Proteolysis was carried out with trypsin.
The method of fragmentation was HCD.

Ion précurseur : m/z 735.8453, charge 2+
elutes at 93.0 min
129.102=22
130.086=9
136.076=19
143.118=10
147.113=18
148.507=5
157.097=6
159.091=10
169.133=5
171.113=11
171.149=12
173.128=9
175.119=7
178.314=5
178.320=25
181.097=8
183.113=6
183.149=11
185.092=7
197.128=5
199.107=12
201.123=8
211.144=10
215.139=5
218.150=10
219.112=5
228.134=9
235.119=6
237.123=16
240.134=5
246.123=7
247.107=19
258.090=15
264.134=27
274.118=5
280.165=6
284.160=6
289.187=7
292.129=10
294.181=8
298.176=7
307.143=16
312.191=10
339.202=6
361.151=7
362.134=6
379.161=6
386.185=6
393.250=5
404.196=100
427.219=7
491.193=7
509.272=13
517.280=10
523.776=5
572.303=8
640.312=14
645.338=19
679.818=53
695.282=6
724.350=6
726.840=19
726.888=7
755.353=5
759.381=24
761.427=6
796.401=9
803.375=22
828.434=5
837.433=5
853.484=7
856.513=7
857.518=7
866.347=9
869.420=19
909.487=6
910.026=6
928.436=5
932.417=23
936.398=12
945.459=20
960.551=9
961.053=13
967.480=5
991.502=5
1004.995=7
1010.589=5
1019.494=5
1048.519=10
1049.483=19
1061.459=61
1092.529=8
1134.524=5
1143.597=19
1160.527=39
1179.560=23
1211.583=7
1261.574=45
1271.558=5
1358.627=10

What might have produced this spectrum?
1) QYSFWNGALPC(+57.02)K (prob. 99%)

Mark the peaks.
404.196 [y3], 264.134 [a2], 759.381 [y7], 1179.560 [y10], 129.102 [y1-H2O], 945.459 [y8], 726.840 [parent-H2O(2+)], 136.076 [imm. Y], 645.338 [y6], 1049.483 [b9-H2O], 147.113 [y1], 307.143 [y2], 936.398 [b8-H2O], 517.280 [y4], 159.091 [imm. W], 292.129 [b2], 130.086 [y1-NH3], 866.347 [b7-NH3], 1092.529 [y9], 361.151 [b3-H2O], 695.282 [b5-NH3], 339.202 [internal GALP], 362.134 [b3-NH3], 386.185 [y3-H2O], 379.161 [b3], 274.118 [b2-H2O], 928.436 [y8-NH3]
Likely co-fragmented peptide: LPTVEEYMGYAAK, charge 2, m/z 736.36; its peaks: 211.144 [b2], 218.150 [y2], 289.187 [y3], 312.191 [b3], 509.272 [y5], 640.312 [y6], 803.375 [y7], 932.417 [y8], 1061.459 [y9], 1160.527 [y10], 1261.574 [y11], 1358.627 [y12]